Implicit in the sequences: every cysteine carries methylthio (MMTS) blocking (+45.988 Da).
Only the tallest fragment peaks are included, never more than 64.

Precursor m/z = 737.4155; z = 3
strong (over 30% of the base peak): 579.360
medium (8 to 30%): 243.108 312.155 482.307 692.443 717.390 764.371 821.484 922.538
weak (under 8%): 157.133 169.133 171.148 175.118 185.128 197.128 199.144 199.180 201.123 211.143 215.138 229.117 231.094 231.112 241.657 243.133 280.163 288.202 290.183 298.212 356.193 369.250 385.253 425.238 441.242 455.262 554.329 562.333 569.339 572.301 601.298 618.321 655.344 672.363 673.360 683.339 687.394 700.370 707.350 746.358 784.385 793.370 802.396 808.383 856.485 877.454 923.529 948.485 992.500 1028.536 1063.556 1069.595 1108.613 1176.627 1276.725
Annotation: 175.118 y(1) +R, 288.202 y(2) +I, 385.253 y(3) +P, 482.307 y(4) +P, 241.657 y(4)(2+), 579.360 y(5) +P, 290.183 y(5)(2+), 692.443 y(6) +L, 821.484 y(7) +E, 922.538 y(8) +T, 1069.595 y(9) +F, 199.144 b(2) +VV, 441.242 b(4) +NQ, 554.329 b(5) +L, 717.390 b(6) +Y, 1028.536 b(9) +PVD, 562.333 y(5)-NH3, 700.370 b(6)-NH3, 171.148 a(2), 169.133 internal-PV-CO, 197.128 internal-PV, 201.123 internal-DL-CO, 211.143 internal-LP, 215.138 internal-EL-CO, 229.117 internal-DL, 231.094 internal-TE, 243.108 internal-NQ, 243.133 internal-EL, 312.155 internal-PVD, 356.193 internal-NQL, 425.238 internal-PVDL, 455.262 internal-VNQL
Proposed peptide: VVNQLYPVDLFTELPPPIR, very high, 99%
PTMs: none
Formula: C105H164N24O28
Calculated mass: 2209.2147 Da
Bonds covered: 14 of 18
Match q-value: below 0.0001
From protein: SED5-binding protein 2 (SFB2, P53953)
Residues: 67-85
Order taken from the database: N3-Q4, P7-D9

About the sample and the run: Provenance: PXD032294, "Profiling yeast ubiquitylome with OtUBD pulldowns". Species of origin: Saccharomyces cerevisiae. Recorded for this sample: material: whole cell lysate, affinity pulldown eluate; medium: YPD; time: mid-exponential phase. Digestion was done with trypsin. Instrument | Q Exactive.